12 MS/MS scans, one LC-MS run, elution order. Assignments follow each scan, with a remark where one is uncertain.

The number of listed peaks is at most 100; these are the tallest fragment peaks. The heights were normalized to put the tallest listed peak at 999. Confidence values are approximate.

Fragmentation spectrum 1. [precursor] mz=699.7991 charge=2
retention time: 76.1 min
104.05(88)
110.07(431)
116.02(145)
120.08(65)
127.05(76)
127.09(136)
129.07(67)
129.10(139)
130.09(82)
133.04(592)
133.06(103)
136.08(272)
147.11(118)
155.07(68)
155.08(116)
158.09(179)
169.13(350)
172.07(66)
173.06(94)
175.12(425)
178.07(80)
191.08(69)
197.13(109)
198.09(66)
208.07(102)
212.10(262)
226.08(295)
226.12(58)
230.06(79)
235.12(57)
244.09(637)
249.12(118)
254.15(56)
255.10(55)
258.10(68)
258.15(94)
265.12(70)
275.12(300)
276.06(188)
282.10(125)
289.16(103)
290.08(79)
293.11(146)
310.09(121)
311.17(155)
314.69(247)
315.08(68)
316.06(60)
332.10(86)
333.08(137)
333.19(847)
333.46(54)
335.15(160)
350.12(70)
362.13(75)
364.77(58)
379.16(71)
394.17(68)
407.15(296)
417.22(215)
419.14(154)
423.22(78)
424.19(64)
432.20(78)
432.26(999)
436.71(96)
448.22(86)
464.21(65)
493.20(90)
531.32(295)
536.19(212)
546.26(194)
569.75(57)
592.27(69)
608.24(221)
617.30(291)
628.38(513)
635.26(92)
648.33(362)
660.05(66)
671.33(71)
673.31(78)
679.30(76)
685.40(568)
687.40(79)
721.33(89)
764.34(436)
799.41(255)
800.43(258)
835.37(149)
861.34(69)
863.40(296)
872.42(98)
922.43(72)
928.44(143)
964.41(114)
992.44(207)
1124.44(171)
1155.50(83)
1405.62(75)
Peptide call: (+27.99)-SQYEVM(+15.99)AEQNR
Probability: 85%
Not ruled out: anything else - 15%
Calculated monoisotopic mass: 1397.5881 Da | Matched intensity: 29% | Bond coverage: 9 of 10 | Taxon: Homo sapiens | Order not shown by the fragments: S1-Q2
Marked peaks:
y1	175.12
y2	289.16
y3	417.22
y4	546.26
y5	617.30
y6	764.34
y7	863.40
y7++	432.20
y8	992.44
y9	1155.50
b2	244.09
b3	407.15
b4	536.19
b5	635.26
y1-NH3	158.09
y7-CH4SO	799.41
y8-CH4SO	928.44
y9-NH3++	569.75
b2-H2O	226.08
a3	379.16
imm M	104.05
imm Y	136.08

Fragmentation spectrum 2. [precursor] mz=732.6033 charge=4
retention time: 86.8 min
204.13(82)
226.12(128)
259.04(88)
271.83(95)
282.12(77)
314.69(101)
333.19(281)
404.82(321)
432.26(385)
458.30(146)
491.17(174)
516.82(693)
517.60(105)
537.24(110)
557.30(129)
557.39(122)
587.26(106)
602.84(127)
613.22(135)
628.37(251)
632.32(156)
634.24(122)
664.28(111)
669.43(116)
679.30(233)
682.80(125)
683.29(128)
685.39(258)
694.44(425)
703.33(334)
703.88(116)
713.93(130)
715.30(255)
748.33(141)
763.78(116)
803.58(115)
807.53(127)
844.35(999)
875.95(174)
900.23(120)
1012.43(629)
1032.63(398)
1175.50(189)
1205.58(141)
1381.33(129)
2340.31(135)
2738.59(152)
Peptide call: RNEDAEEPAYGDTASN(+0.98)GDPQIHVGLLR isolated at M+2
Probability: 50%
Not ruled out: RNEDAEEPAYGDTASNGDPQIHVGLLR isolated at M+3 - 40%
Either deamidation, or the instrument picked a heavier isotope.
Taxon: Homo sapiens
Marked peaks (best match):
y4	458.30
y6	694.44
y7	807.53
y9	1032.63
y9++	516.82
y11++	602.84
y13++	703.88
y17++	875.95
b6	715.30
b7	844.35
b9	1012.43
b10	1175.50
int. PQ	226.12

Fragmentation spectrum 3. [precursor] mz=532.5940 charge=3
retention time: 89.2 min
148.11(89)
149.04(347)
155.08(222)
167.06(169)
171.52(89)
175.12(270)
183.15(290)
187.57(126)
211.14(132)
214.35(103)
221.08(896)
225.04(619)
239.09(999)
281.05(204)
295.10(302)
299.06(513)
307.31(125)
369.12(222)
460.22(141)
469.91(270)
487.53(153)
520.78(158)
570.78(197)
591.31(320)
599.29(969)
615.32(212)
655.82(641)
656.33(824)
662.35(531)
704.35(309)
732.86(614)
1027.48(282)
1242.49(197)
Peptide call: MGPLGLD(-18.01)HMASSIER
Probability: 85%
Not ruled out: anything else - 15%
Calculated monoisotopic mass: 1594.7596 Da | Matched intensity: 45% | Bond coverage: 9 of 14 | Taxon: Homo sapiens | Order not shown by the fragments: D7-M9, S11-E14
Marked peaks:
y1	175.12
y5	591.31
y6	662.35
y9	1027.48
y10++	570.78
y11++	599.29
y12++	655.82
y13++	704.35
y13+++	469.91
y14++	732.86
y12++ 13C	656.33

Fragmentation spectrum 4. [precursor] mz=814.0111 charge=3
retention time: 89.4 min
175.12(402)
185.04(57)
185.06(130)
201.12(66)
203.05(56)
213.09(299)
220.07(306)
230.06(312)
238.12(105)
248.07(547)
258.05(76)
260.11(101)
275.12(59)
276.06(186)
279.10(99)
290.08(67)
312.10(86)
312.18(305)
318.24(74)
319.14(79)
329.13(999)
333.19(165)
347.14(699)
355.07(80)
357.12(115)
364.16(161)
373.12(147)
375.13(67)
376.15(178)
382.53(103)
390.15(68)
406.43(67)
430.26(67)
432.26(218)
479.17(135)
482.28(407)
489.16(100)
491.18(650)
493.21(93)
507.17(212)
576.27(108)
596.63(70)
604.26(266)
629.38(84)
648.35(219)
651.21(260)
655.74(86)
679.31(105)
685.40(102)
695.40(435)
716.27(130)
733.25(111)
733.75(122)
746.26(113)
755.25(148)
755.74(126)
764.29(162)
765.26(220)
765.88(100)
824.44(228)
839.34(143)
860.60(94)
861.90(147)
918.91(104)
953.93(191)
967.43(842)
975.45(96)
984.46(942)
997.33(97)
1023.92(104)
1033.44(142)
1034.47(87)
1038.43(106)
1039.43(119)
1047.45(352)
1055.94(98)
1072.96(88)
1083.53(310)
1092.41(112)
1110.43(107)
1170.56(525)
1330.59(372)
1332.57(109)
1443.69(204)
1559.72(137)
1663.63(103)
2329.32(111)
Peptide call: C(+57.02)SVC(+57.02)PDYDLC(+57.02)SVC(+57.02)EGK(+27.99)GLHR
Probability: 90%
Not ruled out: nothing close
Calculated monoisotopic mass: 2439.0076 Da | Matched intensity: 66% | Bond coverage: 14 of 19 | Taxon: Homo sapiens | Order not shown by the fragments: C1-S2, D6-D8, G15-K16, G17-L18
Marked peaks:
y1	175.12
y2	312.18
y4	482.28
y6	695.40
y7	824.44
y8	984.46
y9	1083.53
y10	1170.56
y11	1330.59
y12	1443.69
y15++	918.91
y16++	967.43
y17++	1047.45
b2	248.07
b3	347.14
b4	507.17
b8	997.33
b9	1110.43
y17-H2O++	1038.43
b2-H2O	230.06
b3-H2O	329.13
b4-H2O	489.16
b9-H2O	1092.41
b18-H2O++	1055.94
a2	220.07
a3	319.14
a4	479.17
int. PD	213.09
int. VC(+57.02)	260.11
int. DY	279.10
int. C(+57.02)E	290.08
int. C(+57.02)PD	373.12
int. PDY	376.15
int. PDYD	491.18
int. PDYDL	604.26
int. PDYDLC(+57.02)	764.29

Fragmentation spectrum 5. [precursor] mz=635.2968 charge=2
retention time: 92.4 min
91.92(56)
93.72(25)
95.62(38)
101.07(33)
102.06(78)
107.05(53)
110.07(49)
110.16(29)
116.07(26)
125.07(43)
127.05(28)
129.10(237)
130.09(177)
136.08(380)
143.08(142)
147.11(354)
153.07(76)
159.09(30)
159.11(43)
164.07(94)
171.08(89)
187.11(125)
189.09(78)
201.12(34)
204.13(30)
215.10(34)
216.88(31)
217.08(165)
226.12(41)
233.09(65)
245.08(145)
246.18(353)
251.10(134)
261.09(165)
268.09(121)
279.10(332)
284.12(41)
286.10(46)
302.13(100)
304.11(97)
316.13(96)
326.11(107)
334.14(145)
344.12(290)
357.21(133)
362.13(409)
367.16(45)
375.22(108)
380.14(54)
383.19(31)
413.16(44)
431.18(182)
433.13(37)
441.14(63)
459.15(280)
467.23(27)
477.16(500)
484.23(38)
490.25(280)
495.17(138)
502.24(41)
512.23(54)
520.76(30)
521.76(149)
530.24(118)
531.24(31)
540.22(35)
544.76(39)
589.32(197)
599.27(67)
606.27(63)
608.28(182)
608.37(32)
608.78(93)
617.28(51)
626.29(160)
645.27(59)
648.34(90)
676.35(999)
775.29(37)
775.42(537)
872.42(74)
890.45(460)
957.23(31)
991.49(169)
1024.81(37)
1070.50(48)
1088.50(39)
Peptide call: (+27.99)-YSTDVSVDEVK
Probability: 85%
Not ruled out: YS(+27.99)TDVSVDEVK - 5%
The fragments leave the site open.
Calculated monoisotopic mass: 1268.5772 Da | Matched intensity: 68% | Bond coverage: 9 of 10 | Order not shown by the fragments: Y1-S2
Marked peaks (best match):
y1	147.11
y2	246.18
y3	375.22
y4	490.25
y5	589.32
y6	676.35
y7	775.42
y8	890.45
y9	991.49
b2	279.10
b3	380.14
b4	495.17
y1-H2O	129.10
y1-NH3	130.09
y3-H2O	357.21
b2-H2O	261.09
b3-H2O	362.13
b4-H2O	477.16
a1	164.07
a2	251.10
precursor-H2O++	626.29
int. VS-CO	159.11
int. ST-H2O	171.08
int. VS	187.11
int. ST	189.09
int. DV	215.10
int. TD	217.08
int. DE	245.08
int. DVS-H2O	284.12
int. STD-H2O	286.10
int. DVS	302.13
int. STD	304.11
int. SVDE	431.18
imm E	102.06
imm Y	136.08

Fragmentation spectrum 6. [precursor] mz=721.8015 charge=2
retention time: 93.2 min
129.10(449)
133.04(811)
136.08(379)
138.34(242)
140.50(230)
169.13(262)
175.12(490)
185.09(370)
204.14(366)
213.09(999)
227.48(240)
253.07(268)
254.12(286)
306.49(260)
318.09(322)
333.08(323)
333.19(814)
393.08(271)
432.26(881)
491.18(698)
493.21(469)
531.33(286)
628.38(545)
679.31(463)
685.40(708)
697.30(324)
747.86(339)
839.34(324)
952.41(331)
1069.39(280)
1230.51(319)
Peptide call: PDYDLC(+57.02)SVC(+57.02)EGK
Probability: 99%
Not ruled out: nothing close
Calculated monoisotopic mass: 1441.5854 Da | Matched intensity: 45% | Bond coverage: 6 of 11 | Taxon: Homo sapiens | Order not shown by the fragments: P1-D2, Y3-D4, S7-V8, C9-E10, G11-K12
Marked peaks:
y2	204.14
y4	493.21
y6	679.31
y7	839.34
y8	952.41
y10	1230.51
b2	213.09
b4	491.18
y1-H2O	129.10
a2	185.09
imm C(cam)	133.04
imm Y	136.08

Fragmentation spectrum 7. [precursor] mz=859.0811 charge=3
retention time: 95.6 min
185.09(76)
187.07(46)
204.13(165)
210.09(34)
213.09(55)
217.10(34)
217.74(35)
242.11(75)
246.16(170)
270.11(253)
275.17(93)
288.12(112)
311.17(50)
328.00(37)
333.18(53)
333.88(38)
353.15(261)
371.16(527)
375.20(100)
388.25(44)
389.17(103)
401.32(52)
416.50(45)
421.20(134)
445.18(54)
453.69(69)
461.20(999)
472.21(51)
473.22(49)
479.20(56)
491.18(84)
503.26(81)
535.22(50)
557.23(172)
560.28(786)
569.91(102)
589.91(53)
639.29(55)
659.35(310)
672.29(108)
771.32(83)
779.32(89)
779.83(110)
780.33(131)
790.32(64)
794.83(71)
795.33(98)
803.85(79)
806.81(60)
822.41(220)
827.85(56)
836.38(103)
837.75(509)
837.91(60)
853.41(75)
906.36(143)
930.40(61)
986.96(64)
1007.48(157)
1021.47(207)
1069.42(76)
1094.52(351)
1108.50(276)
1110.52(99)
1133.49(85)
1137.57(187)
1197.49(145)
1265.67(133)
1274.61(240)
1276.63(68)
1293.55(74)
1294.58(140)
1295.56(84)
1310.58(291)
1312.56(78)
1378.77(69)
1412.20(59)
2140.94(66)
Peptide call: S(+27.99)RAEAESM(+15.99)YQIKYEELQSLAGK
Probability: 50%
Not ruled out: (+27.99)-SRAEAESM(+15.99)YQIKYEELQSLAGK - 10%; anything else - 40%
The fragments leave the site open.
Marked peaks (best match):
y2	204.13
y3	275.17
y4	388.25
y10	1137.57
y11	1265.67
y12	1378.77
b4	472.21
b6	672.29
b8	906.36
b8++	453.69
b9	1069.42
b9++	535.22
b10	1197.49
b11	1310.58
b15++	930.40
b16++	986.96
y10-H2O++	560.28
b7-H2O++	371.16
b8-NH3++	445.18
b11-NH3	1293.55
precursor-CH4SO+++	837.75
precursor-NH3+++	853.41
int. AES-H2O	270.11
int. AES	288.12

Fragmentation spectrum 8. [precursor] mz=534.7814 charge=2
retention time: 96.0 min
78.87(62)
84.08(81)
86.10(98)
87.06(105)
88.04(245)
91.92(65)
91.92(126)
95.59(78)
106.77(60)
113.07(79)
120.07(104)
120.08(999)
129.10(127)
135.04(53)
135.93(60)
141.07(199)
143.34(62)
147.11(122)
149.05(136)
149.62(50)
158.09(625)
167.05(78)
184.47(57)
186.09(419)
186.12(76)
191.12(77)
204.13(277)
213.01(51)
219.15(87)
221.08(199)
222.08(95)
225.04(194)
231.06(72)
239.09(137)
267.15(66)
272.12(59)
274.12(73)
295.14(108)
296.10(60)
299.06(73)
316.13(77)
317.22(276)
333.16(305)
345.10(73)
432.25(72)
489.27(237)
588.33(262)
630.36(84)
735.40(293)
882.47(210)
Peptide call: NAFFVGDLGK isolated at M+1
Probability: 99%
Not ruled out: nothing close
Calculated monoisotopic mass: 1066.5447 Da | Matched intensity: 67% | Bond coverage: 8 of 9 | Taxon: Homo sapiens | Order not shown by the fragments: N1-A2
Marked peaks:
y1	147.11
y2	204.13
y3	317.22
y4	432.25
y5	489.27
y6	588.33
y7	735.40
y8	882.47
b2	186.09
b3	333.16
y1-H2O	129.10
y2-H2O	186.12
b3-NH3	316.13
a1	87.06
a2	158.09
int. FF-CO	267.15
int. VGD	272.12
int. FF	295.14
imm K-NH3	84.08
imm L/I	86.10
imm D	88.04
imm F	120.08

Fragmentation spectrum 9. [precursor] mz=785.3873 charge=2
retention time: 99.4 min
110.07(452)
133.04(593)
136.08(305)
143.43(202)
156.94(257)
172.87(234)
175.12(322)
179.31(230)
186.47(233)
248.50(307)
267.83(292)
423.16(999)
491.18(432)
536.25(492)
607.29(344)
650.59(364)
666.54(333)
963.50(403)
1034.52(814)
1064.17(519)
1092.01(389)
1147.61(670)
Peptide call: (+27.99)-GEAHLAVNDFELAR
Probability: 30%
Not ruled out: anything else - 70%
Marked peaks:
y1	175.12
y8	963.50
y9	1034.52
y10	1147.61
b4	423.16
b5	536.25
b6	607.29
imm H	110.07

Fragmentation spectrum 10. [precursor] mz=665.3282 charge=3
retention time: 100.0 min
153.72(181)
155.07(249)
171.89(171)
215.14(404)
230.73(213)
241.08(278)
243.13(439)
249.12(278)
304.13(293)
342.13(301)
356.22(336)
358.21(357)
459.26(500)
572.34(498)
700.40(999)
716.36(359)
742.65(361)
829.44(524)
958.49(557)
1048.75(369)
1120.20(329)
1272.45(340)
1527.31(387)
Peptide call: LELYGAC(+57.02)VEEEGALTGGPK isolated at M+1
Probability: 90%
Not ruled out: nothing close
Calculated monoisotopic mass: 1991.9510 Da | Matched intensity: 53% | Bond coverage: 8 of 18 | Taxon: Homo sapiens | Order not shown by the fragments: L1-E2, Y4-E9, G12-A13, G16-K19
Marked peaks:
y4	358.21
y5	459.26
y6	572.34
y8	700.40
y9	829.44
y10	958.49
b2	243.13
b3	356.22
a2	215.14

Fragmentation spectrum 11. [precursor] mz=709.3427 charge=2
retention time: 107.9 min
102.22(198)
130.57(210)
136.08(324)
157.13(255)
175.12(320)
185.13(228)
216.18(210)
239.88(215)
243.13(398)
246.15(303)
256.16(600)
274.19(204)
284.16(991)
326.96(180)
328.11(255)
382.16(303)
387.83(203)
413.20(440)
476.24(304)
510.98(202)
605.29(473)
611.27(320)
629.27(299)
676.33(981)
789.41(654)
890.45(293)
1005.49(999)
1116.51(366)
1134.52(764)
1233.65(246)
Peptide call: (+27.99)-AALEDTLAETEAR
Probability: 90%
Not ruled out: nothing close
Calculated monoisotopic mass: 1416.6733 Da | Matched intensity: 77% | Bond coverage: 9 of 12 | Taxon: Homo sapiens | Order not shown by the fragments: A1-L3, T10-E11
Marked peaks:
y1	175.12
y2	246.15
y4	476.24
y5	605.29
y6	676.33
y7	789.41
y8	890.45
y9	1005.49
y10	1134.52
b3	284.16
b4	413.20
b6	629.27
y10-H2O	1116.51
b6-H2O	611.27
a3	256.16
int. AL-CO	157.13
int. AL	185.13
int. LE	243.13

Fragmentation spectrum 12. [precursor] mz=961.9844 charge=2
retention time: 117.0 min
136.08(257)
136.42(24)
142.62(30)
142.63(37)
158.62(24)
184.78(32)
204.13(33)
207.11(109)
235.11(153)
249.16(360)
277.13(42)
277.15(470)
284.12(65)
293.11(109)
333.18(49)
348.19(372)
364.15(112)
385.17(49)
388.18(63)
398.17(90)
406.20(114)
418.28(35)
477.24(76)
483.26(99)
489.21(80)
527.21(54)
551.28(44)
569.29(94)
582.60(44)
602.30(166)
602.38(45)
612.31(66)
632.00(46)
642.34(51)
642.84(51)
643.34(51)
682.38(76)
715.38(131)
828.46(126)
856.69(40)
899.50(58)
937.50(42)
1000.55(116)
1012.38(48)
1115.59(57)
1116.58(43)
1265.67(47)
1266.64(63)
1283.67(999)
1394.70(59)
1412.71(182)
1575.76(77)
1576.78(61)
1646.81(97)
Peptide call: LYAYEPADTALLLD(-18.01)NMK
Probability: 85%
Not ruled out: anything else - 15%
Calculated monoisotopic mass: 1921.9496 Da | Matched intensity: 75% | Bond coverage: 10 of 16 | Taxon: Homo sapiens | Order not shown by the fragments: L1-Y2, P6-D8, D14-K17
Marked peaks:
y4	489.21
y5	602.30
y6	715.38
y7	828.46
y8	899.50
y9	1000.55
y12	1283.67
y12++	642.34
y13	1412.71
y15	1646.81
b2	277.15
b3	348.19
y12-NH3	1266.64
y13-H2O	1394.70
a2	249.16
int. YA-CO	207.11
int. YA	235.11
int. PAD	284.12
int. YE	293.11
int. AYE	364.15
int. PADT	385.17
int. YAY	398.17
int. YAYE	527.21
imm Y	136.08
y12++ 13C	642.84
y12++ 13C2	643.34

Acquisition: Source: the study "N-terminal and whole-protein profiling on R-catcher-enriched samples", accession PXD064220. Origin (species): Homo sapiens. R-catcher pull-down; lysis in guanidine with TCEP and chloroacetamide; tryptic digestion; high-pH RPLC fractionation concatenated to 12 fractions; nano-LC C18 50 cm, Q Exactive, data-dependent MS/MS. Recorded for this sample: material: cell line lysate, R-catcher-enriched proteins; treatment: R-catcher pull-down (N-terminal arginylation binder); extract: whole-protein tryptic digest, high-pH RPLC fractionated; fraction: high-pH fraction 09. The digestion used trypsin. The measurements used Q Exactive as the mass spectrometer and HCD for fragmentation.